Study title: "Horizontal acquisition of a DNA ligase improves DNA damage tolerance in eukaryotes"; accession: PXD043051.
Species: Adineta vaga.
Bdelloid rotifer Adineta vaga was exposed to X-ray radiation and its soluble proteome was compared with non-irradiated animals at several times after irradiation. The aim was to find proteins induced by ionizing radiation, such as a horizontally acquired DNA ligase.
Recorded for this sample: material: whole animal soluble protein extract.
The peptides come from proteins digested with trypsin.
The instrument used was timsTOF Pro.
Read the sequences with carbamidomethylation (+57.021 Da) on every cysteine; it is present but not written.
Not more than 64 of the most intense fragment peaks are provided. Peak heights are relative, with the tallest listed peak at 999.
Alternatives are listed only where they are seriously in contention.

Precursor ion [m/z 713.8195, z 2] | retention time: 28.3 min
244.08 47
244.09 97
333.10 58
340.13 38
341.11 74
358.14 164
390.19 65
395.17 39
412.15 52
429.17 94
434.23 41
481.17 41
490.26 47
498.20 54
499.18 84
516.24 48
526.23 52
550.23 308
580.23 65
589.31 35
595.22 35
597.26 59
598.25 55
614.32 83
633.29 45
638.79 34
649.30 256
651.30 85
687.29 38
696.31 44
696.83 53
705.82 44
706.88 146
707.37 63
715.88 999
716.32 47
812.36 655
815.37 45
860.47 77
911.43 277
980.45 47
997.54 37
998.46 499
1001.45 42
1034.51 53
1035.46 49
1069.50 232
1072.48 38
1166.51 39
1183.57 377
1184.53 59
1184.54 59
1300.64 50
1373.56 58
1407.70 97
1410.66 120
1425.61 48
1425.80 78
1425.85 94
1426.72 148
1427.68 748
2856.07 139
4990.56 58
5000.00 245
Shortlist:
  DQNASVYVCGDAK: 0.99
Formula: C58H91N17O23S
Calculated monoisotopic mass: 1425.6194 Da
Precursor error: +3.5 ppm
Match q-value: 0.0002
Order not fixed by the main ion series: D1-Q2, G10-K13
Peaks accounted for: 244.09 is b2, 340.13 is b3-H2O, 341.11 is b3-NH3, 358.14 is b3, 390.19 is y4, 412.15 is b4-NH3, 429.17 is b4, 498.20 is b5-H2O, 499.18 is b5-NH3, 550.23 is y5, 597.26 is b6-H2O, 598.25 is b6-NH3, 649.30 is y6, 812.36 is y7, 911.43 is y8, 980.45 is y9-H2O, 998.46 is y9, 1069.50 is y10, 1166.51 is y11-NH3